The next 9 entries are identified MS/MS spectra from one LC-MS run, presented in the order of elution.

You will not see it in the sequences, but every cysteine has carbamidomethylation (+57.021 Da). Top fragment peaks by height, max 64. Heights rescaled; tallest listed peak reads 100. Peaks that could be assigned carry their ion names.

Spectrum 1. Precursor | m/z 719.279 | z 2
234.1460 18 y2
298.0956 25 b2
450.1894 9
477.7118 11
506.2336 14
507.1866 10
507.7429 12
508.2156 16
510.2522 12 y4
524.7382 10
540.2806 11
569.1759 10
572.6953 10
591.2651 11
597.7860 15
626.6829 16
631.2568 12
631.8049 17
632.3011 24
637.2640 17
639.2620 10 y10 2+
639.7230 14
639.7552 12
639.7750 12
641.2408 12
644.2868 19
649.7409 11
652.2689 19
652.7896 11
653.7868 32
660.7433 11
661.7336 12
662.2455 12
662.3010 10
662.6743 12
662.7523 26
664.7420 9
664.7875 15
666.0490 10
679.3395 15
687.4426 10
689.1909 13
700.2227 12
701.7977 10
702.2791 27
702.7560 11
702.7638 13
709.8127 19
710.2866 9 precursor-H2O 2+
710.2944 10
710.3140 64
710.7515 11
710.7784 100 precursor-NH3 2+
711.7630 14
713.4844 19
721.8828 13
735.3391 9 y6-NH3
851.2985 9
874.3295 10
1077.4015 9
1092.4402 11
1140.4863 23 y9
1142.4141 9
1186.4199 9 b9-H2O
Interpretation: CHNCNQNFESK
Conf.: highly likely
Molecular formula: C56H84N20O21S2
Protein match: Uncharacterized protein (NEF87_002529, A0ABY6HUV7)
Order taken from the database: N3-N7, F8-E9, S10-K11

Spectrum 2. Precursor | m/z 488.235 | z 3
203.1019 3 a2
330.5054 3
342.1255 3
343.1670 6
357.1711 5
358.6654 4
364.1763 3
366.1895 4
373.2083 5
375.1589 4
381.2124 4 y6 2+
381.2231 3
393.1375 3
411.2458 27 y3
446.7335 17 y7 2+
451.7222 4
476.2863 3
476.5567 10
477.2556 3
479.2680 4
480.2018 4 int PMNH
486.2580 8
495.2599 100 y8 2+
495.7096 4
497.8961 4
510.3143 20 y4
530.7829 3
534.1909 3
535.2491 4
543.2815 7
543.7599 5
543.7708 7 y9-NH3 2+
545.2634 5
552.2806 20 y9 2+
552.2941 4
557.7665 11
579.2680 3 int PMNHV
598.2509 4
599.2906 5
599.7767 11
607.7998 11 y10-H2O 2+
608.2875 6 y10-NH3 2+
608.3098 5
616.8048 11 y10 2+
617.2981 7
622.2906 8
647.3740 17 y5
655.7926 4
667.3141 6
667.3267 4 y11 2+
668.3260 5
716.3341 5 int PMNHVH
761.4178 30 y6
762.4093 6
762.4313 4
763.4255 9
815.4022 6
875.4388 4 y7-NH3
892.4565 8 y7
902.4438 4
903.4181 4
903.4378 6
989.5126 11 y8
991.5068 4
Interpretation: ETENPMNHVHVR
Conf.: almost certain
Molecular formula: C60H95N21O20S
Protein match: PhzF family phenazine biosynthesis protein (NEF87_003860, A0ABY6HVL9)
Order taken from the database: H10-R12

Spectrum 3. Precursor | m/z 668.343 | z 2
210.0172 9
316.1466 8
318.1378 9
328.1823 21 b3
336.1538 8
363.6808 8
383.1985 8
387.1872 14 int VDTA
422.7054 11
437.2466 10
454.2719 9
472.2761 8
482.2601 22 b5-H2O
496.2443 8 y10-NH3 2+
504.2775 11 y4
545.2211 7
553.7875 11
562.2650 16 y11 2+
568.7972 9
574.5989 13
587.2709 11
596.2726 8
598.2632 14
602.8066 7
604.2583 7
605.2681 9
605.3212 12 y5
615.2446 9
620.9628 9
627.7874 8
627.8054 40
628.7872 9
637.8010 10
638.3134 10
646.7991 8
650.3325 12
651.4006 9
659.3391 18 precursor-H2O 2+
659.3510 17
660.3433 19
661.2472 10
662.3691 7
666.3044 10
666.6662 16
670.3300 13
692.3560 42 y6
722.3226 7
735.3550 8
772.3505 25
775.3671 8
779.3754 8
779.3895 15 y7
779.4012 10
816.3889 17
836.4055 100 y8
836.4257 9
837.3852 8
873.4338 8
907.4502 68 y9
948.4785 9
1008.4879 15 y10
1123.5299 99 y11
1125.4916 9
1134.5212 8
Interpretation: IVDTAGSSTSIER
Conf.: almost certain
Molecular formula: C54H94N16O23
Protein match: Carbohydrate kinase PfkB domain-containing protein (NEF87_003534, A0ABY6HXT3)
Order taken from the database: I1-V2, S10-R13

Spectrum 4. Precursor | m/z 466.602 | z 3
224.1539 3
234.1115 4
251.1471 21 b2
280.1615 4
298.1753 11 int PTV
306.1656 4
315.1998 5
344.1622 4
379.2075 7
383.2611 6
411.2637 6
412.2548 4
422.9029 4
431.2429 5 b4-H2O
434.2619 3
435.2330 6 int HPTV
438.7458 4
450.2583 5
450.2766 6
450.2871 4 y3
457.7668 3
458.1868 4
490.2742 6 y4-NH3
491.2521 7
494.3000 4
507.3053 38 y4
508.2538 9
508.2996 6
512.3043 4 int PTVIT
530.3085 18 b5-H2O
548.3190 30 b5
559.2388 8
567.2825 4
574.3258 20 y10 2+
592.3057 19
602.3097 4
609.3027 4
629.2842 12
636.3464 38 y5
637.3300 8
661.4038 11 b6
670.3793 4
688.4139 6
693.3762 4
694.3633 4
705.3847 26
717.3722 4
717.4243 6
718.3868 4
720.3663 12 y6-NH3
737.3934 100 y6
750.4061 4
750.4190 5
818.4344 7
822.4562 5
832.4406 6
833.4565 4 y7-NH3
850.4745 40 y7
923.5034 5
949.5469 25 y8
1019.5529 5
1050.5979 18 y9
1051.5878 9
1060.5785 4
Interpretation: IHPTVITEGFRK
Conf.: almost certain
Molecular formula: C64H104N18O17
Protein match: Thermosome subunit alpha (NEF87_003649, A0ABY6HV21)
Order taken from the database: I1-H2, F10-K12

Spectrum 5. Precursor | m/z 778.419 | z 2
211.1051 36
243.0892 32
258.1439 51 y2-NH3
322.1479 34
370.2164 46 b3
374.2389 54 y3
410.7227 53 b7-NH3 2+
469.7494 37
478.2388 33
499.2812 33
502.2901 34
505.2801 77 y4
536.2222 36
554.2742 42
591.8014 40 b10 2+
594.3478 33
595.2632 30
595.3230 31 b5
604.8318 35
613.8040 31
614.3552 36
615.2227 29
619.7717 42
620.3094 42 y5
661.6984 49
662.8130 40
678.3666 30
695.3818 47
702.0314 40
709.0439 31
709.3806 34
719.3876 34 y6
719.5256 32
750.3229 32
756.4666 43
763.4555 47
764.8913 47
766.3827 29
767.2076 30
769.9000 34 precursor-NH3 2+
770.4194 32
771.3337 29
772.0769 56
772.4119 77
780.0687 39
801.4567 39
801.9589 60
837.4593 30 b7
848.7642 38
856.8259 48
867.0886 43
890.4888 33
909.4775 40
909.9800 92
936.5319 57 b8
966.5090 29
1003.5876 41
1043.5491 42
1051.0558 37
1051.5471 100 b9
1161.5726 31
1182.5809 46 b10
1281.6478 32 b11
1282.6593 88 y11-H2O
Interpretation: VRNPQEIVDMVQK
Conf.: almost certain
Molecular formula: C66H114N20O21S
Protein match: Elongation factor 2 (NEF87_001175, A0ABY6HN09)
Order taken from the database: V1-N3, P4-Q5, E6-I7, Q12-K13

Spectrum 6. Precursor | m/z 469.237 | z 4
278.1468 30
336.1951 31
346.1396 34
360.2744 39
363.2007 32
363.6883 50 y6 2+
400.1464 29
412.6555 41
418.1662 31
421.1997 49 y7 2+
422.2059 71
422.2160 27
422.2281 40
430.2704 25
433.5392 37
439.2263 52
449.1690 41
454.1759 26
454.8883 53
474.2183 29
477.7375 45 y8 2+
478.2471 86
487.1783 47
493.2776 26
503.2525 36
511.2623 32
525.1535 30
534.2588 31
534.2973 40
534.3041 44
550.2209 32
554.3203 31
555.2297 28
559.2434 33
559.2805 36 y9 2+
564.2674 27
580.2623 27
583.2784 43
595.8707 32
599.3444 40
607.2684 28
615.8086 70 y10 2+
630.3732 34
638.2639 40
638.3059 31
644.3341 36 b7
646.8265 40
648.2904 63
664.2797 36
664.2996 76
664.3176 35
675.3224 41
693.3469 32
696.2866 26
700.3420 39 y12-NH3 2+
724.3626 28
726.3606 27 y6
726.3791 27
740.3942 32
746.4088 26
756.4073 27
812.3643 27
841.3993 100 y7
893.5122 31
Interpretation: ISSGIEGLYLDFHAHSK
Conf.: highly likely
Molecular formula: C85H128N22O26
Protein match: Pyridinium-3,5-bisthiocarboxylic acid mononucleotide nickel insertion protein (NEF87_003659, A0ABY6HXU3)
Order taken from the database: I1-G7, F12-K17

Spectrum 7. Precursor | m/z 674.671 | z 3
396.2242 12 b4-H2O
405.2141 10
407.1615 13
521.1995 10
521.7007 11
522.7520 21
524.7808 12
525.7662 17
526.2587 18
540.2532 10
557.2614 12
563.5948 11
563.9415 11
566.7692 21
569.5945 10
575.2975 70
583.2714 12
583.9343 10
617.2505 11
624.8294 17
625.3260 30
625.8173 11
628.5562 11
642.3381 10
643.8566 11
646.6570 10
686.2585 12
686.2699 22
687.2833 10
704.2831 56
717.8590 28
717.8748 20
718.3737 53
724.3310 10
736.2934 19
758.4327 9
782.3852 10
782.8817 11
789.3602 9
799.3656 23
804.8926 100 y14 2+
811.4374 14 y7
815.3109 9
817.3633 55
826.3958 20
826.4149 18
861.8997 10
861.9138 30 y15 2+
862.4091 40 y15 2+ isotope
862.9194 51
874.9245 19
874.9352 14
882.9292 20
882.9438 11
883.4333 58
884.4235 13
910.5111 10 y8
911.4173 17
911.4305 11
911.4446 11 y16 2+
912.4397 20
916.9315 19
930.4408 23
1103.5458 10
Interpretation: SLVNPDDYAHVYALGYPK
Conf.: highly likely
Molecular formula: C94H136N22O28
Protein match: UDP-glucose 6-dehydrogenase (NEF87_004130, A0ABY6HWD6)
Order taken from the database: S1-L2, P5-H10, Y12-K18

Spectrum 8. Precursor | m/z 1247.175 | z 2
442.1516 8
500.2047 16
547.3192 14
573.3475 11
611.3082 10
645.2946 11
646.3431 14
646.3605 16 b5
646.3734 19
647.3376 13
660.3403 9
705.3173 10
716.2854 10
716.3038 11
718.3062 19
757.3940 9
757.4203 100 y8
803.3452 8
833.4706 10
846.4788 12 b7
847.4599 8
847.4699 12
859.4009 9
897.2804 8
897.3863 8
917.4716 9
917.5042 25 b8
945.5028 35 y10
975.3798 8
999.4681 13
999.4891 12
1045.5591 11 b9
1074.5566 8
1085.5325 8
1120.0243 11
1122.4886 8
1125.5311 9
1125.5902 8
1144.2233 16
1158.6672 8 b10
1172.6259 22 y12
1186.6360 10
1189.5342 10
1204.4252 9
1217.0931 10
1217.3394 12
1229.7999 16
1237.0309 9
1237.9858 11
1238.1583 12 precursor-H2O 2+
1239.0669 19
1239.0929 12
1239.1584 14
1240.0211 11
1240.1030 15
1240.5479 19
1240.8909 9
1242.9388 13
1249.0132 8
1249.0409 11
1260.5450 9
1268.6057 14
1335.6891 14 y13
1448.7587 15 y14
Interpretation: LYQQISLAQIYQVSTPGTANAVK
Conf.: highly likely
Molecular formula: C112H181N29O35
Protein match: UDP-N-acetyl-D-mannosamine dehydrogenase (NEF87_004315, A0ABY6HWZ4)
Order taken from the database: L1-I5, S6-L7, Q12-V13, S14-T15, P16-K23

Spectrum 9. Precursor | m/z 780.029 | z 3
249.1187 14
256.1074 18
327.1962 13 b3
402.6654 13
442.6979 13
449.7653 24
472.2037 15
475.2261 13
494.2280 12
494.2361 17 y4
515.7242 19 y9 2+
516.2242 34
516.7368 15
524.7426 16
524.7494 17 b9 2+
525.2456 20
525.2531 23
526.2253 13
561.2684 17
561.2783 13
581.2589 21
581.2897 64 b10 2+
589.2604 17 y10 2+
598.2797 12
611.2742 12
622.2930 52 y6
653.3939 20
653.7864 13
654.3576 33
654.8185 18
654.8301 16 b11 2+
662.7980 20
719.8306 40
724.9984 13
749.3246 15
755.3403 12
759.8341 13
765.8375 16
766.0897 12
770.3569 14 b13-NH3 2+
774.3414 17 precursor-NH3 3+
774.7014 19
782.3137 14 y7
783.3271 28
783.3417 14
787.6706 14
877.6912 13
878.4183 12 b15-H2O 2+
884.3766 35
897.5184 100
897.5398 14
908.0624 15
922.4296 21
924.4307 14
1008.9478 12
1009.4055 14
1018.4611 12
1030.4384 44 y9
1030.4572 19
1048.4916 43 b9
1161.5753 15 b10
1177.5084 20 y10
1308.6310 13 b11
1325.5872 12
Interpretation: NLVKDDEYALFFTCGAFGDR
Conf.: highly likely
Molecular formula: C105H152N26O33S
Protein match: 2-aminoethylphosphonate--pyruvate transaminase (NEF87_002045, A0ABY6HQH5)
Order taken from the database: N1-V3, K4-A9, F12-T13, G15-A16, F17-R20

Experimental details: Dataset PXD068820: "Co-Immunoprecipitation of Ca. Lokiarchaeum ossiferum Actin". The origin of the sample is Candidatus Lokiarchaeum ossiferum. The study asks which proteins interact with the archaeal actin homologue (Lokiactin) in the Asgard archaeon Candidatus Lokiarchaeum ossiferum, as part of work on actin-dependent protrusion dynamics and crawling motility. Formaldehyde-crosslinked enrichment cultures were lysed, and Lokiactin complexes were immunoprecipitated with an anti-Lokiactin antibody, with IgG beads as the negative control, in replicate pull-downs. The sample: material: formaldehyde-crosslinked cell lysate; treatment: IgG beads (control); extract: immunoprecipitation, on-bead digest. Digestion was done with trypsin. The measurements were made on timsTOF HT.